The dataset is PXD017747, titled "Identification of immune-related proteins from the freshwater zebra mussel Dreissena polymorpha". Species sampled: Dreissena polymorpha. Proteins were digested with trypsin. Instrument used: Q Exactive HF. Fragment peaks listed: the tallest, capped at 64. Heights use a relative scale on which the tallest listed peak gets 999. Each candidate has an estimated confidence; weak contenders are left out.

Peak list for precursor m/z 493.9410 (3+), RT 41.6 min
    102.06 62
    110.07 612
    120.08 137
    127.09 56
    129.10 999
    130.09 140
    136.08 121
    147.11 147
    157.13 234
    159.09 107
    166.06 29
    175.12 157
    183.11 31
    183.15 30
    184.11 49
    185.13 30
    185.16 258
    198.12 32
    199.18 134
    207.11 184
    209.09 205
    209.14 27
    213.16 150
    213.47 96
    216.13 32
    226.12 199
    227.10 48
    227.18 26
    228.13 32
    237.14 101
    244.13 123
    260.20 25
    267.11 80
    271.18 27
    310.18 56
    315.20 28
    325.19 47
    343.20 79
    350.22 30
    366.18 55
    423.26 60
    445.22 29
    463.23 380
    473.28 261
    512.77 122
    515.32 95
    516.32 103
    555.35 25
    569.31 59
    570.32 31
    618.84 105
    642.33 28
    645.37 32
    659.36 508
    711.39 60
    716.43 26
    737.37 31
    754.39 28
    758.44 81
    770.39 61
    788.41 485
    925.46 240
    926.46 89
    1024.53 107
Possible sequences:
1. DKVIVHEWGQLR (prob. 99%)
PTMs: none
Calculated monoisotopic mass: 1478.7994 Da
Mass error: +1.2 ppm
Matched intensity: 57%
Bond coverage: 8 of 11
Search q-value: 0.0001
Matched peaks:
y1 175.12
y4 473.28
y5 659.36
y6 788.41
y7 925.46
y7++ 463.23
y8 1024.53
y8++ 512.77
y9++ 569.31
y10++ 618.84
b2 244.13
b3 343.20
b5 555.35
y2-NH3 271.18
y5-NH3 642.33
y6-H2O 770.39
b2-H2O 226.12
b2-NH3 227.10
b3-H2O 325.19
a2 216.13
a3 315.20
internal VI-CO 185.16
internal VH-CO 209.14
internal VI 213.16
internal VH 237.14
internal HE 267.11
internal IVH 350.22
internal VHE 366.18
Imm-E 102.06
Imm-H 110.07
Imm-W 159.09